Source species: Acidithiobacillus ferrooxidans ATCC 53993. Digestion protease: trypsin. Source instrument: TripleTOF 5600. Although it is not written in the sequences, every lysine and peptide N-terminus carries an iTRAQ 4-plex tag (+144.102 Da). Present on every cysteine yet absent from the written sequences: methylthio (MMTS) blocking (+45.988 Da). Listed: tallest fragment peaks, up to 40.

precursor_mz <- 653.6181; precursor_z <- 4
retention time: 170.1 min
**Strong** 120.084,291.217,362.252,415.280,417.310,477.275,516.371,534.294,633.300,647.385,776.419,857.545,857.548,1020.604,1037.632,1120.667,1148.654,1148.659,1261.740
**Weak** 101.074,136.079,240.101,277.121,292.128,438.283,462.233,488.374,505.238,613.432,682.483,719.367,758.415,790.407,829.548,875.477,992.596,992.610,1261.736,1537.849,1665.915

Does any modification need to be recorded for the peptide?
No, none.

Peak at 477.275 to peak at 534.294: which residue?
For a gap of 57.019, the match is glycine (G), with residue mass 57.021.

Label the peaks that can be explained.
y1 291.217 | int. YQ 292.128 | y2 362.252 | b1 417.310 | y3 477.275 | a2 488.374 | int. PPFY 505.238 | b2 516.371 | y4 534.294 | b3 613.432 | int. PPFYQ 633.300 | y5 647.385 | y6-H2O 758.415 | y6 776.419 | a5 829.548 | b5 857.548 | y7 875.477 | a6 992.610 | b6 1020.604 | a7 1120.667 | b7 1148.659 | b8 1261.740 | b10 1537.849 | b11 1665.915

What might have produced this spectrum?
KVPPFYQIFEQAVELGDAK - 0.99

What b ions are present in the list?
b1, b2, b3, b5, b6, b7, b8, b10 and b11.

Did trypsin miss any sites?
1 (after K1).

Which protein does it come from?
Peroxiredoxin (DN052_09340, A0A2W1KH38), residues 67 to 85.